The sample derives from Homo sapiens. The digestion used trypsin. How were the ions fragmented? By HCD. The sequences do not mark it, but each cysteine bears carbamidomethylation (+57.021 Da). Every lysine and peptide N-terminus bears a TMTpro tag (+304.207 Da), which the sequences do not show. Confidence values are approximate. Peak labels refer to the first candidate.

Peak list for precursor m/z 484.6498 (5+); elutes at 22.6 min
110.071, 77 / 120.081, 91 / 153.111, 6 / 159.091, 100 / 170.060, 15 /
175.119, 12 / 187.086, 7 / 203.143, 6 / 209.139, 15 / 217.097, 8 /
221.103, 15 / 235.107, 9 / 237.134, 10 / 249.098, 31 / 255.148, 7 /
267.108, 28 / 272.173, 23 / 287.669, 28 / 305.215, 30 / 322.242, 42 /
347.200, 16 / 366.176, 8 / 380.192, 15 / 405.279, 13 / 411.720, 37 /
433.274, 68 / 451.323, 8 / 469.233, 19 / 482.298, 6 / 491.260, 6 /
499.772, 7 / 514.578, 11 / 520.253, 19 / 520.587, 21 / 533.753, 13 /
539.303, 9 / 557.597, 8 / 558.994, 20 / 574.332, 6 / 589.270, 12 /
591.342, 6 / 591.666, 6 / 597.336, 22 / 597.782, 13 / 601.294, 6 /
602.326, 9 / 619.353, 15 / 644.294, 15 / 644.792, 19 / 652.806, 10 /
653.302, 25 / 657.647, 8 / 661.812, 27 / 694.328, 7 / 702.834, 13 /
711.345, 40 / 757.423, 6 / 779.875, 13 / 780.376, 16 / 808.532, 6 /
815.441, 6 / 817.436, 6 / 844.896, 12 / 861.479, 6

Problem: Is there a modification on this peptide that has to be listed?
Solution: No modifications to list.

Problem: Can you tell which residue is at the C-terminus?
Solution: It is arginine (R).

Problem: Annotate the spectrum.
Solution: H immonium = 110.07, W immonium = 159.09, y1 = 175.12, int(HV-CO) = 209.14, int(HV) = 237.13, int(EH-H2O) = 249.10, y2-NH3 = 255.15, int(EH) = 267.11, y2 = 272.17, intact tag = 305.22, y5++ = 347.20, int(EHV) = 366.18, int(LEH) = 380.19, a1 = 405.28, y6++ = 411.72, b1 = 433.27, y7++ = 469.23, b5-NH3++ = 491.26, b5++ = 499.77, y12+++ = 520.25, y12+++ iso1 = 520.59, y8++ = 533.75, y4-NH3 = 539.30, y9-NH3++ = 589.27, y9++ = 597.78, b2-NH3 = 602.33, b2 = 619.35, y10-H2O++ = 652.81, y10-NH3++ = 653.30, y10++ = 661.81, y11-NH3++ = 702.83, y11++ = 711.35, y12++ = 779.88, y12++ iso1 = 780.38, b4 = 861.48

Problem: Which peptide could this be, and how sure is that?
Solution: QWLEHVQQEDEHQRPR
Reliability: 99%

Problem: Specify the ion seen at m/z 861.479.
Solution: The signal at m/z 861.479 corresponds to b4, namely the first 4 residues (QWLE), charge 1+.

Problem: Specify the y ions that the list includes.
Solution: y1, y2, y5, y6, y7, y8, y9, y10, y11 and y12.

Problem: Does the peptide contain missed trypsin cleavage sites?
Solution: No.